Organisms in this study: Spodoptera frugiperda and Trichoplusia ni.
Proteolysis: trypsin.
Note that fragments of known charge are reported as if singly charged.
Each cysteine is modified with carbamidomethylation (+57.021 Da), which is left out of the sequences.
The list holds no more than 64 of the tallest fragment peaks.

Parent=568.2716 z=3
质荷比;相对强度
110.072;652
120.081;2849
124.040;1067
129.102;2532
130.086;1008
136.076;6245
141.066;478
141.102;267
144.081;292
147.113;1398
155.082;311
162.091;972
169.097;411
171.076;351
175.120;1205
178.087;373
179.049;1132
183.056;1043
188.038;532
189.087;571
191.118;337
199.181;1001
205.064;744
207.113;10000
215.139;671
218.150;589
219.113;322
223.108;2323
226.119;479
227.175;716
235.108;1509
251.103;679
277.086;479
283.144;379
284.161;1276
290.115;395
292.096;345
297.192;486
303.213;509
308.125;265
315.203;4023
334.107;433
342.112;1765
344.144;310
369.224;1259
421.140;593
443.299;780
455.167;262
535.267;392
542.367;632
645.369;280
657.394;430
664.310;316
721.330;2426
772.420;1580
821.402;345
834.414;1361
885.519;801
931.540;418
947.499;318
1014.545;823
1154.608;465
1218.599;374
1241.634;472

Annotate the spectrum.
147.113 → y1
218.150 → y2
315.203 → y3
443.299 → y4
542.367 → y5
657.394 → y6
772.420 → y7
1014.545 → y9
1218.599 → y11
235.108 → b2
129.102 → y1-H2O
130.086 → y1-NH3
297.192 → y3-H2O
1154.608 → y11-CH4SO
1241.634 → y12-CH4SO
207.113 → a2
141.102 → internal PA-CO
169.097 → internal PA
205.064 → internal GM[Oxidation]
223.108 → internal YS-CO
251.103 → internal YS
277.086 → internal M[Oxidation]E
290.115 → internal YSG-H2O
292.096 → internal SGM[Oxidation]
308.125 → internal YSG
334.107 → internal GM[Oxidation]E
344.144 → internal IDD
421.140 → internal SGM[Oxidation]E
120.081 → immonium F
136.076 → immonium Y

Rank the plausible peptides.
1) SFYSGM[Oxidation]EIDDVKPAK, 0.99

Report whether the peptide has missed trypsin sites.
No, none.

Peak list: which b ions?
b2.

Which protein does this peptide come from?
SFRICE_003104 (SFRICE_003104, A0A2H1VGH5, Spodoptera frugiperda), residues 47 to 61 (shared; other genes: 1).

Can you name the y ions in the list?
y1, y2, y3, y4, y5, y6, y7, y9 and y11.